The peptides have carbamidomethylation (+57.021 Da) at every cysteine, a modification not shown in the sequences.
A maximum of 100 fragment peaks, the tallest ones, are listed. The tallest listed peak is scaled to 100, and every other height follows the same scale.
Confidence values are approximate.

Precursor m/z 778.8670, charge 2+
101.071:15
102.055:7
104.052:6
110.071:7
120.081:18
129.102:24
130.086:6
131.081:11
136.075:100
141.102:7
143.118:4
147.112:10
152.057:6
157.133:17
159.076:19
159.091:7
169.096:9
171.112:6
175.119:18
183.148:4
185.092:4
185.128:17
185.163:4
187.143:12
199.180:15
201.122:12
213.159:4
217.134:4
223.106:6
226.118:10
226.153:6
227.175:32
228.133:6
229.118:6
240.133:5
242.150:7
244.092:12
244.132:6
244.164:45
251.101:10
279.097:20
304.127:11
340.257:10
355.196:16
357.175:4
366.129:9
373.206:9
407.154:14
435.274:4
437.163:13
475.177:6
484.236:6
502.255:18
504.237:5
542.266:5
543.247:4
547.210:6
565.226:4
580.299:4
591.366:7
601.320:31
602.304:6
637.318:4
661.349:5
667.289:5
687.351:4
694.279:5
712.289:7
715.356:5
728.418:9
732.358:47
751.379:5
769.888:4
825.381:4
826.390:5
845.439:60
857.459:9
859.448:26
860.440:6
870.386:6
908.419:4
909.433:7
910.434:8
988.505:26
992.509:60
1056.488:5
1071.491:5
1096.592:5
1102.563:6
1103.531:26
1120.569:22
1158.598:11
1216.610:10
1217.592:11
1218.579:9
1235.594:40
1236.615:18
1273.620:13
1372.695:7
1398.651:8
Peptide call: ASYDQFLMVEEPK
Estimated probability: 0.99
Not ruled out: none
Chemical formula: C70H105N15O23S | Theoretical neutral mass: 1555.7228 Da | Error: -2.2 ppm | Bond coverage: 11 of 12 | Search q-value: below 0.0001 | Observed mass: 1555.719 Da | Residues whose order the peaks leave open: A1-S2
Identified fragments: [(147.112, "y1+"), (244.164, "y2+"), (373.206, "y3+"), (502.255, "y4+"), (601.320, "y5+"), (732.358, "y6+"), (845.439, "y7+"), (992.509, "y8+"), (1120.569, "y9+"), (1235.594, "y10+"), (1398.651, "y11+"), (159.076, "b2+"), (437.163, "b4+"), (565.226, "b5+"), (712.289, "b6+"), (825.381, "b7+"), (129.102, "y1-H2O+"), (130.086, "y1-NH3+"), (226.153, "y2-H2O+"), (355.196, "y3-H2O+"), (484.236, "y4-H2O+"), (1102.563, "y9-H2O+"), (1103.531, "y9-NH3+"), (1217.592, "y10-H2O+"), (1218.579, "y10-NH3+"), (304.127, "b3-H2O+"), (547.210, "b5-H2O+"), (694.279, "b6-H2O+"), (131.081, "a2+"), (201.122, "internal-VE-CO"), (223.106, "internal-SY-CO"), (229.118, "internal-VE"), (244.092, "internal-DQ"), (251.101, "internal-SY"), (279.097, "internal-YD"), (366.129, "internal-SYD"), (407.154, "internal-YDQ"), (101.071, "imm Q"), (102.055, "imm E"), (104.052, "imm M"), (120.081, "imm F"), (136.075, "imm Y")]

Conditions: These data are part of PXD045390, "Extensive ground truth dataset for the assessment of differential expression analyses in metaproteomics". Proteolytic enzyme: trypsin. Data were collected with HCD fragmentation on Orbitrap Exploris 480.